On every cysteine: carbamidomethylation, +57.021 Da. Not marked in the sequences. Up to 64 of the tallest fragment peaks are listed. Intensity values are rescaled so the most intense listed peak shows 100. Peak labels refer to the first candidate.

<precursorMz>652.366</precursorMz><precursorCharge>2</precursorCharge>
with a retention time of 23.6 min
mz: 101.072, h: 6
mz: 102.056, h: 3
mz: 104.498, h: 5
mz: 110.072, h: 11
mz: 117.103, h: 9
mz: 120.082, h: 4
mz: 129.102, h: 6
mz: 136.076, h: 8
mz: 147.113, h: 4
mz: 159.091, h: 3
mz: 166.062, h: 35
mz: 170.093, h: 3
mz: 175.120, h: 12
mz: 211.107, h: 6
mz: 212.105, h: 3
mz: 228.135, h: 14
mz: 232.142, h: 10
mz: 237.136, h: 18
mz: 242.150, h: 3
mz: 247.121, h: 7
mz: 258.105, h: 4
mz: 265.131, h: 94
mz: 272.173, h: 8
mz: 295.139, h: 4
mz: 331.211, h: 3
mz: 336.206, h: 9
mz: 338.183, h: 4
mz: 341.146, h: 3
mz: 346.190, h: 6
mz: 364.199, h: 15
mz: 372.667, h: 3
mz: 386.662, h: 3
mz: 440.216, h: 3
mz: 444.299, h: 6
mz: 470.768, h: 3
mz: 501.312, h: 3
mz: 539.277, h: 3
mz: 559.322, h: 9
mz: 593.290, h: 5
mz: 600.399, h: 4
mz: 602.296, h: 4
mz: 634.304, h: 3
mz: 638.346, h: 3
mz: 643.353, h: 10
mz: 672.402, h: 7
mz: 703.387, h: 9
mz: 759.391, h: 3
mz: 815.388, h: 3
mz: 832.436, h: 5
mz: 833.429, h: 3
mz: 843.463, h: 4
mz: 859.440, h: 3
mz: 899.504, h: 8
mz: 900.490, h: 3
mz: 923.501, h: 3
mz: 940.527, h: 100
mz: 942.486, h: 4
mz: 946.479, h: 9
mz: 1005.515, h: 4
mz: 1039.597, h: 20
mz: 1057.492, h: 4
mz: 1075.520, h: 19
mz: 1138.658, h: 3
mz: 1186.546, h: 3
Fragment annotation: y1 (175.12), y4 (501.31), y7 (843.46), y8 (940.53), y8 2+ (470.77), y9 (1039.60), y10 (1138.66), b1 (166.06), b2 (265.13), b3 (364.20), y8-NH3 (923.50), b2-H2O (247.12), b3-H2O (346.19), a2 (237.14), a3 (336.21), parent-H2O 2+ (643.35), internal PN (212.11), internal VQ (228.14), internal PNE (341.15), internal VPNE (440.22), Q immonium (101.07), E immonium (102.06), H immonium (110.07)
Sequence: [Formyl]-HVVPNEVVVQR 0.80; else none of these 0.20
Observed mass: 1302.717 Da

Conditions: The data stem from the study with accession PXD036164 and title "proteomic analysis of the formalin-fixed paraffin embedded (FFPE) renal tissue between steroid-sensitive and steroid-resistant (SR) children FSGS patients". Sample organism: Homo sapiens. Sample conditions: material: kidney biopsy, formalin-fixed paraffin-embedded; clinical group: focal segmental glomerulosclerosis (children). enzyme=trypsin. Instrument and fragmentation method: Q Exactive HF, HCD.